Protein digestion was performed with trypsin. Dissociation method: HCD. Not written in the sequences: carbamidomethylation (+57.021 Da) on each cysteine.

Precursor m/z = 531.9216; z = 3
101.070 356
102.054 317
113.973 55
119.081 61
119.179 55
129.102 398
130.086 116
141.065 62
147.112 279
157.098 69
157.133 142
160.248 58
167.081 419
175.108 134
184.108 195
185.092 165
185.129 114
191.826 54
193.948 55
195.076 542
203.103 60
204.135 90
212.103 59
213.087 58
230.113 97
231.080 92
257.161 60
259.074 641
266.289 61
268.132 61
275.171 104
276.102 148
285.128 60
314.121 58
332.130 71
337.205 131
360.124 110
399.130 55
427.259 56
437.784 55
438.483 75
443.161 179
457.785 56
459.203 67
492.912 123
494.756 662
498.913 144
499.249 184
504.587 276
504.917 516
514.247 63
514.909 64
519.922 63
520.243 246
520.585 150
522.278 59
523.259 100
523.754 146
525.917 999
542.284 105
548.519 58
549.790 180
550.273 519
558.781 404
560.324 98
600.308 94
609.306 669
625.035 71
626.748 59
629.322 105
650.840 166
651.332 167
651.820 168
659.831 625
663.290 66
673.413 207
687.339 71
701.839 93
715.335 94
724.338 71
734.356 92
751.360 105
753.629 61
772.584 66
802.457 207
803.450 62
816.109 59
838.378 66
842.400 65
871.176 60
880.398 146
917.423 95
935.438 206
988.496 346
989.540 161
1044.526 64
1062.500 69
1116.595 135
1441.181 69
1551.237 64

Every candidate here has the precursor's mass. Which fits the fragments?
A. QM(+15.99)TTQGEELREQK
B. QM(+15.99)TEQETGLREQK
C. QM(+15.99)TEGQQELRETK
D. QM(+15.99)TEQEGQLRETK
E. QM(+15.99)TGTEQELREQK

Candidate A.

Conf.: 99%
Annotated peaks:
- 147.112: y1
- 275.171: y2
- 560.324: y4
- 337.205: y5^2
- 802.457: y6
- 988.496: y8
- 494.756: y8^2
- 558.781: y9^2
- 609.306: y10^2
- 659.831: y11^2
- 276.102: b2
- 724.338: b12^2
- 129.102: y1-H2O
- 130.086: y1-NH3
- 257.161: y2-H2O
- 549.790: y9-H2O^2
- 550.273: y9-NH3^2
- 600.308: y10-H2O^2
- 650.840: y11-H2O^2
- 651.332: y11-NH3^2
- 212.103: b2-CH4SO
- 259.074: b2-NH3
- 360.124: b3-NH3
- 715.335: b12-H2O^2
- 101.070: a1
- 525.917: precursor-H2O^3
- 175.108: internal-TT-CO
- 185.092: internal-TT-H2O
- 203.103: internal-TT
- 230.113: internal-TQ
- 102.054: immonium E